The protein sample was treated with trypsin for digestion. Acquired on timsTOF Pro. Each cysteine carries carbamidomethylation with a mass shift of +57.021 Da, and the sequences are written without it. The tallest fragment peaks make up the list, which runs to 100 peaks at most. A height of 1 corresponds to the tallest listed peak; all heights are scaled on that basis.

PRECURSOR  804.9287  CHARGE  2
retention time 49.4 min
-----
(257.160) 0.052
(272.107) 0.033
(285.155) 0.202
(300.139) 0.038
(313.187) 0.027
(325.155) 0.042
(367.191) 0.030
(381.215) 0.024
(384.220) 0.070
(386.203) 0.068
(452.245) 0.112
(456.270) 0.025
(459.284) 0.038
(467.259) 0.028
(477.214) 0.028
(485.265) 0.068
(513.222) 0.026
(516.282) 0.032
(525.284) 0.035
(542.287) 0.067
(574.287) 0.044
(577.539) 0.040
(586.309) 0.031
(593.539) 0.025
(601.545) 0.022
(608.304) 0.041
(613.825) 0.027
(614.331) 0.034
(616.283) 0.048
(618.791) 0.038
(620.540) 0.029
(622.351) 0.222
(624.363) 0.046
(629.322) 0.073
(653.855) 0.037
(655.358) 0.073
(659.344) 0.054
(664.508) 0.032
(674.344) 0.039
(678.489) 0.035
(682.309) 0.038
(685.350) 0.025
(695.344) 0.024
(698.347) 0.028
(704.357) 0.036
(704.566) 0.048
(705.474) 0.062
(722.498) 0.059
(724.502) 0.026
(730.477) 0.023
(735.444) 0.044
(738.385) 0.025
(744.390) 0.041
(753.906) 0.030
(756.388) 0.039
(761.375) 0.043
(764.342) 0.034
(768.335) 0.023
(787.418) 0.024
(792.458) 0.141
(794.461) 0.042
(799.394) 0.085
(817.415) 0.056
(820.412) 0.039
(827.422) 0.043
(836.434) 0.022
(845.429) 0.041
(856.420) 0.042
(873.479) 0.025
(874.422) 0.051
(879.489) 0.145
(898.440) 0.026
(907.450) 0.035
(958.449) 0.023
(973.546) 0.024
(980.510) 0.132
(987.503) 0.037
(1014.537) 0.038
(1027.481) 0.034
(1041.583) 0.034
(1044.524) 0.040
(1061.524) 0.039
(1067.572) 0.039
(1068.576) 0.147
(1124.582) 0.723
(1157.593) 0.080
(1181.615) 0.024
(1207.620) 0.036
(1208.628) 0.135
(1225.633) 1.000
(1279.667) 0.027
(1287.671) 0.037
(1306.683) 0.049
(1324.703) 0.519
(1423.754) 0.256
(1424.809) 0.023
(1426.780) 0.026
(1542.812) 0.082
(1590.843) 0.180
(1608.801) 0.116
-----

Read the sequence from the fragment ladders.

Since the precursor at m/z 804.9287 has charge 2+, its neutral mass is 1607.843 Da.

y series, read from the C-terminus, beginning at water plus a proton (19.018):
y? 381.215: +362.197 = a gap, left open
y? 452.245: +71.030 = A
y? 622.351: +170.106 = a gap that fits A + V, or G + L/I (order open)
y? 735.444: +113.093 = L/I
y? 792.458: +57.014 = G
y? 879.489: +87.031 = S
y? 1067.572: +188.083 = a gap that fits S + T (order open)
y? 1124.582: +57.010 = G
y? 1225.633: +101.051 = T
y? 1324.703: +99.070 = V
y? 1423.754: +99.051 = V
Going from the last y ion to the whole peptide (MH+): 185.10 = a gap that fits A + N, or G + Q (order open)

Take a proton (1.007) as the start and read the b series from the N-terminus:
b? 285.155: +284.148 = a gap that fits Q + R (order open)
b? 384.220: +99.065 = V
b? 485.265: +101.045 = T
b? 542.287: +57.022 = G
b? 629.322: +87.035 = S
b? 817.415: +188.093 = a gap that fits S + T (order open)
b? 874.422: +57.007 = G
b? 987.503: +113.081 = L/I
b? 1044.524: +57.021 = G
b? 1157.593: +113.069 = L/I

The complement of y 879.489 lies 101.05 from b 629.322: T

The steps fix [185.10]VVTGSTSGLGLA[362.197], where a mass stands for residues that they leave open. Each L may be isoleucine.

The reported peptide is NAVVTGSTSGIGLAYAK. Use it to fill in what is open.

NA accounts for the 185.10 gap (calc. 185.080).
YAK accounts for the 362.197 gap (calc. 362.195).
The whole peptide comes to 1607.852 Da, against 1607.843 measured.

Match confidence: secure, 99%
Annotation: 1225.633 is y13, 1124.582 is y12, 1324.703 is y14, 1423.754 is y15, 622.351 is y6, 285.155 is b3, 879.489 is y9, 792.458 is y8, 1208.628 is y13-17, 452.245 is y4, 799.394 is b9-18, 1157.593 is b13, 629.322 is b7, 384.220 is b4, 485.265 is b5, 542.287 is b6, 817.415 is b9, 257.160 is a3, 874.422 is b10, 1306.683 is y14-18, 735.444 is y7, 856.420 is b10-18, 1044.524 is b12, 1067.572 is y11, 987.503 is b11, 653.855 is y14-18(2+), 1207.620 is y13-18, 525.284 is y11-18(2+), 1027.481 is b12-17, 367.191 is b4-17, 467.259 is b5-18, 381.215 is y3